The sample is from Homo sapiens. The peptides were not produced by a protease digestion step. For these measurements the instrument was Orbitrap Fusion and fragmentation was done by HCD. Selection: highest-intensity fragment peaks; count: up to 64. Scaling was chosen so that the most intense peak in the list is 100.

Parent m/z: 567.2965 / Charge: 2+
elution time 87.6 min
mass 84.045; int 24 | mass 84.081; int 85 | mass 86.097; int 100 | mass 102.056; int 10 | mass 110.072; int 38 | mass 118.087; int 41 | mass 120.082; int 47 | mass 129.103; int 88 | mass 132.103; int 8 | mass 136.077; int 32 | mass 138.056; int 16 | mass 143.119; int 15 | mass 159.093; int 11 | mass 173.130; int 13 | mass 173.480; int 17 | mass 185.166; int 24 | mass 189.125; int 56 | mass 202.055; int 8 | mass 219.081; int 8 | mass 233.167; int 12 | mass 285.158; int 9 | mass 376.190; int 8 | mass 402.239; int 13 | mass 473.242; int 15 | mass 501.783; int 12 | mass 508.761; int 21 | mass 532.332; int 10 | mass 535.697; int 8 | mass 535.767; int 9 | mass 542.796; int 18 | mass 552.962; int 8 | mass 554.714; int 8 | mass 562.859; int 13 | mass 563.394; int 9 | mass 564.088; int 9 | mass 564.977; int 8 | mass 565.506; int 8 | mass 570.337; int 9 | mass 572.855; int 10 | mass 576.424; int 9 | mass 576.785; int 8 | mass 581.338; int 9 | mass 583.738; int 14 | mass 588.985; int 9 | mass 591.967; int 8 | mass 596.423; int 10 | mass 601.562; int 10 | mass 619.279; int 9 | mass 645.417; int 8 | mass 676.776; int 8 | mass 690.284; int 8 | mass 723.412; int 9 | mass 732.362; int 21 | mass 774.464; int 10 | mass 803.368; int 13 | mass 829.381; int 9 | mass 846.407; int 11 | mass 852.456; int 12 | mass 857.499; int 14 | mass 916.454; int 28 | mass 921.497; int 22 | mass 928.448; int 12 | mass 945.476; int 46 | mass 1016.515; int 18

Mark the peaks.
118.09: y1 +V, 189.13: y2 +A, 402.24: y5 +GGV, 376.19: b3 +FLD, 619.28: b5 +EN, 732.36: b6 +I, 846.41: b8 +GG, 945.48: b9 +V, 1016.52: b10 +A, 829.38: b8-NH3, 928.45: b9-NH3, 233.17: a2, 285.16: int(NIG), 84.05: imm. E-H2O, 86.10: imm. L/I, 102.06: imm. E, 120.08: imm. F

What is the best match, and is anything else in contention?
FLDENIGGVAV
How sure: 0.99
Other possibilities: none close

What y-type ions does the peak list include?
y1, y2 and y5.

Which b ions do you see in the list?
b3, b5, b6, b8, b9 and b10.

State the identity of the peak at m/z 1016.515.
m/z 1016.515: b10, the first 10 residues (FLDENIGGVA), charge 1+.

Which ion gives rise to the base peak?
The signal at m/z 86.097 corresponds to imm. L/I, namely the immonium ion of leucine or isoleucine.